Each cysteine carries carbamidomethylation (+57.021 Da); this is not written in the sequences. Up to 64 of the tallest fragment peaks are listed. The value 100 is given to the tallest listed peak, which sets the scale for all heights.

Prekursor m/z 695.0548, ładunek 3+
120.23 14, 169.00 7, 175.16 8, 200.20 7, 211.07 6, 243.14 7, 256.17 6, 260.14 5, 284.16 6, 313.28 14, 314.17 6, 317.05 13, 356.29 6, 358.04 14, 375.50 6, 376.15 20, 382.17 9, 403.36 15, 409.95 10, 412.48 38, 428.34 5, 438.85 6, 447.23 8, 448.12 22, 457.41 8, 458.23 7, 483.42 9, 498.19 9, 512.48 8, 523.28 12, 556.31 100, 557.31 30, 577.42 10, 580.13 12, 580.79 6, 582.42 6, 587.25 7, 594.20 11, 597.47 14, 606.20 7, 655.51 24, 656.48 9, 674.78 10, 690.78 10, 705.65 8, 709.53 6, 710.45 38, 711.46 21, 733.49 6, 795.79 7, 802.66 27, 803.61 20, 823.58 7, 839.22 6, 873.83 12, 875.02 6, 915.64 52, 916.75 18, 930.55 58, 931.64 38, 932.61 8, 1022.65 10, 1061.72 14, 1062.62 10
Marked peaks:
| m/z | ion |
|---|---|
| 175.16 | y(1) +R |
| 317.05 | y(3) +AA |
| 556.31 | y(6) +PAA |
| 655.51 | y(7) +V |
| 802.66 | y(8) +F |
| 930.55 | y(10) +GA |
| 1061.72 | y(11) +M |
| 243.14 | b(2) +QN |
| 710.45 | b(7) |
| 823.58 | b(8) +L |
| 412.48 | b(8)++ |
| 1022.65 | b(10) +AQ |
| 577.42 | b(11)++ +M |
| 606.20 | b(12)++ +G |
| 120.23 | imm F |
| 557.31 | y(6) iso1 |
| 656.48 | y(7) iso1 |
| 711.46 | b(7) iso1 |
| 931.64 | y(10) iso1 |
| 1062.62 | y(11) iso1 |
Candidate: QNALIAVLAQMGAFVPAAAAR, 99%
Error: +0.8 ppm
Share of listed intensity explained: 51%
Cleavages seen: 11 of 20
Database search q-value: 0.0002
Species: Methylorubrum extorquens
Observed mass: 2082.143 Da

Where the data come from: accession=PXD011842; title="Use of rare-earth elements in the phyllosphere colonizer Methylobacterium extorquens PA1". Sampled organism(s): Methylorubrum extorquens PA1. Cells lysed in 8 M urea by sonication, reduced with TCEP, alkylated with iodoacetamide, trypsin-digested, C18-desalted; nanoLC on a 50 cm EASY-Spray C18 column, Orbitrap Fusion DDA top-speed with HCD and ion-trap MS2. Experimental condition: strain: PA1; material: bacterial cells. Enzyme used for proteolysis: trypsin. The mass spectrometer used was Orbitrap Fusion, with HCD as the fragmentation method. Fragment m/z values are accurate only to about 0.5.